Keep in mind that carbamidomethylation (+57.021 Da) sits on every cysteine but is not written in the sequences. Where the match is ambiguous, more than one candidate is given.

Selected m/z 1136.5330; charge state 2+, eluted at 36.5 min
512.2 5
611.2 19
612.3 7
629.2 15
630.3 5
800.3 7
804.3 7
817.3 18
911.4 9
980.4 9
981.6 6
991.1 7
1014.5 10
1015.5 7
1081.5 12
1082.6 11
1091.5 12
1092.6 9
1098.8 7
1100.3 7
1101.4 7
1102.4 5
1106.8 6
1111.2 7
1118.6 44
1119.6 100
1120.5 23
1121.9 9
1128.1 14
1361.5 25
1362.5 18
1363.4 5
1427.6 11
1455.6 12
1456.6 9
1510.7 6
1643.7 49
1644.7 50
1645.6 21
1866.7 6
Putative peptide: SRYPVCGSNGITYPSGCQLR (strong, 90%)
Formula: C95H150N30O31S2 | Monoisotopic mass: 2271.0525 Da | Precursor error: -0.5 ppm | Intensity explained: 13% | Backbone bonds with an ion: 3 of 19 | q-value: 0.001 | Taxon: Mus musculus | Observed mass: 2271.051 Da
Fragment ions:
| m/z | ion |
|---|---|
| 800.3 | y7-NH3 |
| 817.3 | y7 |
| 980.4 | y8 |
| 1081.5 | y9 |
| 1427.6 | a13 |
| 1455.6 | b13 |
| 1456.6 | b13 isotope |

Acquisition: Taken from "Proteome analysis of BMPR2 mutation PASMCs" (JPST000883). The biological source of the sample is Mus musculus. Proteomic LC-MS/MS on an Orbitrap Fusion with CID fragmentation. Sample conditions: material: pulmonary artery smooth muscle cells; genotype: BMPR2 mutant, PERK conditional knockout; treatment: hypoxia. The sample was digested using trypsin. Instrument used: Orbitrap Fusion ETD. Fragments were measured at unit resolution, so match them within 0.5 m/z.